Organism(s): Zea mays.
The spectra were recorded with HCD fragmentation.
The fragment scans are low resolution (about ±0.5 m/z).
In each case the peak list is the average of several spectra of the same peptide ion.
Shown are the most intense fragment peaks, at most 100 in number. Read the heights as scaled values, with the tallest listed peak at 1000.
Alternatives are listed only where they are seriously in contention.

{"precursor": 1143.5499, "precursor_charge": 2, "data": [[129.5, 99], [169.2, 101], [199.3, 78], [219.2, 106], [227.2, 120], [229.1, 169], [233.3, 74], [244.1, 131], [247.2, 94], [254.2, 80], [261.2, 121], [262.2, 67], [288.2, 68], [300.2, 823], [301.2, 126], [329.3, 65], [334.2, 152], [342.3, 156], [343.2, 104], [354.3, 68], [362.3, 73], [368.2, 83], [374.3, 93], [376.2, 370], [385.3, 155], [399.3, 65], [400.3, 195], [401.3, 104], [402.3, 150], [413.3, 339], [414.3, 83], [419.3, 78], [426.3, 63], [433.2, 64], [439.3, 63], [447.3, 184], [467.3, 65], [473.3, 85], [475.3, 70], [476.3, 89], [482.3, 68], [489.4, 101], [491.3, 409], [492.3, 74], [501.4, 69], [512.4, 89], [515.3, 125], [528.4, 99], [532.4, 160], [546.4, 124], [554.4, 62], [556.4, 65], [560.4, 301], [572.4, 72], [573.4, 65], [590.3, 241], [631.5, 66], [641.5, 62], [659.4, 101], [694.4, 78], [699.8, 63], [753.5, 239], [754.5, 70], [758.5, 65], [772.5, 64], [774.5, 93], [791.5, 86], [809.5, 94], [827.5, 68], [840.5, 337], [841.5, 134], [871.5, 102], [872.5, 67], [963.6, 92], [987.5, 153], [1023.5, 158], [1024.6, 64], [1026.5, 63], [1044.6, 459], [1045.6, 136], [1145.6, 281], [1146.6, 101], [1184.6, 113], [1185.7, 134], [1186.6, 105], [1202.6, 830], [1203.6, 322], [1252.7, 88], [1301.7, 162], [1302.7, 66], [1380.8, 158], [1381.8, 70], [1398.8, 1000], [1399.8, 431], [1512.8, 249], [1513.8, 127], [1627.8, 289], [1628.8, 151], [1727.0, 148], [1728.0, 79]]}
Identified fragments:
- b2-H2O, 169.2
- y2-H2O, 244.1
- y2, 262.2
- b3, 300.2
- y4, 376.2
- a4, 385.3
- b4, 413.3
- b4+i, 414.3
- y5-H2O, 473.3
- y5, 491.3
- y5+i, 492.3
- a5, 532.4
- b5, 560.4
- y6-H2O, 572.4
- y6, 590.3
- a6, 631.5
- b6-H2O, 641.5
- b6, 659.4
- y7, 753.5
- y7+i, 754.5
- b7, 774.5
- y8, 840.5
- y8+i, 841.5
- b8-NH3, 871.5
- b8-NH3+i, 872.5
- y9, 987.5
- y10-H2O, 1026.5
- y10, 1044.6
- y10+i, 1045.6
- y11, 1145.6
- y11+i, 1146.6
- y12-H2O, 1184.6
- y12-NH3, 1185.7
- y12-NH3+i, 1186.6
- y12, 1202.6
- y12+i, 1203.6
- y13, 1301.7
- y13+i, 1302.7
- y14-H2O, 1380.8
- y14, 1398.8
- y14+i, 1399.8
- y15, 1512.8
- y15+i, 1513.8
- y16, 1627.8
- y16+i, 1628.8
- y17, 1727.0
- y17+i, 1728.0
Suggested sequence: ADLLFVDNPVGTGFSYVDGGDK
Confidence in the match: secure, 99%
Modifications: none; Molecular formula: C103H152N24O35; Explained intensity: 67%; Order not fixed by the main ion series: A1-L3, D21-K22